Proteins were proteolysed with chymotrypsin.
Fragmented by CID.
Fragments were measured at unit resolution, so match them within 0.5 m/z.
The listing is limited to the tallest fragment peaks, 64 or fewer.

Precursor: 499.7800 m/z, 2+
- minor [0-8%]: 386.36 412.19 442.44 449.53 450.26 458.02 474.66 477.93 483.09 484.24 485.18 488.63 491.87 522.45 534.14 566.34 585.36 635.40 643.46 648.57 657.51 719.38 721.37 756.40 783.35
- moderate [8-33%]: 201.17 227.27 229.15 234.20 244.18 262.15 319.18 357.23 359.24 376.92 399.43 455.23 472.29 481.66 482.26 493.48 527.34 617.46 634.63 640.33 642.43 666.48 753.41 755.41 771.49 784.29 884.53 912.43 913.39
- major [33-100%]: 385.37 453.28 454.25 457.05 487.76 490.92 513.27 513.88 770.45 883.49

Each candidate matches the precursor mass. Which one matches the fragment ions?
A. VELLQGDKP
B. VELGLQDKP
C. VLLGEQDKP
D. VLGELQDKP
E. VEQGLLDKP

E - VEQGLLDKP. Count the b and y ions that match: 12 for A, 12 for B, 7 for C, 8 for D and 15 for E.

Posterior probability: 99%
Peak labels: [(883.49, "b8"), (490.92, "prec-H2O 2+"), (770.45, "y7"), (642.43, "y6"), (472.29, "y4"), (755.41, "b7"), (229.15, "b2"), (884.53, "b8 isotope"), (527.34, "b5"), (640.33, "b6"), (357.23, "b3"), (244.18, "y2"), (201.17, "a2"), (359.24, "y3"), (753.41, "y7-NH3"), (771.49, "y7 isotope"), (756.40, "b7 isotope"), (643.46, "y6 isotope"), (450.26, "y8 2+"), (585.36, "y5")]